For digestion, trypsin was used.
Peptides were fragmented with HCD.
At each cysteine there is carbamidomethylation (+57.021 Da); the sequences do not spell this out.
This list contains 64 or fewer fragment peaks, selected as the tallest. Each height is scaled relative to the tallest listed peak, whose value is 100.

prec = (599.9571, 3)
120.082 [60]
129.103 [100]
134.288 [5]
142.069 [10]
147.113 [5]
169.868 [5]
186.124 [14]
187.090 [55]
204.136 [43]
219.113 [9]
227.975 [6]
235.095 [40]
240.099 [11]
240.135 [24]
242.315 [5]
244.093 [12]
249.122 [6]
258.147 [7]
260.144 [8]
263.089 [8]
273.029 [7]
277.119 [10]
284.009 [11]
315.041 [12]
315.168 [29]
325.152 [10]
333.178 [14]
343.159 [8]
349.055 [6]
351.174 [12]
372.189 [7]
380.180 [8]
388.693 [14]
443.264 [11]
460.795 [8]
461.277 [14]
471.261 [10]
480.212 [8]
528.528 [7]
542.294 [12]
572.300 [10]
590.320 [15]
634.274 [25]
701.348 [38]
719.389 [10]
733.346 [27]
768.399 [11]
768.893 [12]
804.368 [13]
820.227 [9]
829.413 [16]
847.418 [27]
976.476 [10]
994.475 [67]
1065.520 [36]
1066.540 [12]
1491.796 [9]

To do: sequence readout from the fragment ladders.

A neutral mass of 1796.849 Da follows from the precursor at m/z 599.9571 with charge 3+.

Start at 19.018 (water plus a proton) and follow the y series from the C-terminus:
y1 147.113: +128.095 = K
y2 204.136: +57.023 = G
y3 333.178: +129.042 = E
y4 461.277: +128.099 = K
y5 590.320: +129.043 = E
y7 847.418: +257.098 = a gap consistent with A + W, or C(+57.02) + P, or E + Q
y8 994.475: +147.057 = F
y9 1065.520: +71.045 = A
How far from the last y ion to MH+? 732.34 = residues left unassigned

b series (read from the N-terminus; start 1.007, a proton):
b2 263.089: +262.082 = a gap consistent with D + F, or D + M(+15.99), or M + M
b 634.274: +371.185 = residues left unassigned
b 733.346: +99.072 = V
b 804.368: +71.022 = A

Putting the steps together: <gap 262.082><gap 371.185>VAF<gap 257.098>EKEGK. This is not a full sequence.

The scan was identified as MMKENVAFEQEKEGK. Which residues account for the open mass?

262.082: MM, 262.081 by calculation
371.185: KEN, 371.180 by calculation
257.098: EQ, 257.101 by calculation
Its calculated mass is 1796.844 Da, and the precursor gives 1796.849.

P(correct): 0.99
Marked peaks: {"129.103": "y1-H2O", "994.475": "y8", "120.082": "F immonium", "187.090": "b3-H2O++", "204.136": "y2", "235.095": "a2", "701.348": "y6-NH3", "1065.520": "y9", "315.168": "y3-H2O", "847.418": "y7", "733.346": "b6", "634.274": "b5", "240.135": "internal KE-H2O", "829.413": "y7-H2O", "590.320": "y5", "186.124": "y2-H2O", "333.178": "y3", "461.277": "y4", "804.368": "b7", "351.174": "y6-NH3++", "244.093": "internal EN", "768.399": "y13++", "443.264": "y4-H2O", "976.476": "y8-H2O", "572.300": "y5-H2O", "277.119": "internal FE", "471.261": "internal KENV", "219.113": "internal AF", "260.144": "internal MK", "263.089": "b2", "372.189": "internal KEN", "258.147": "internal KE", "249.122": "internal FE-CO", "147.113": "y1"}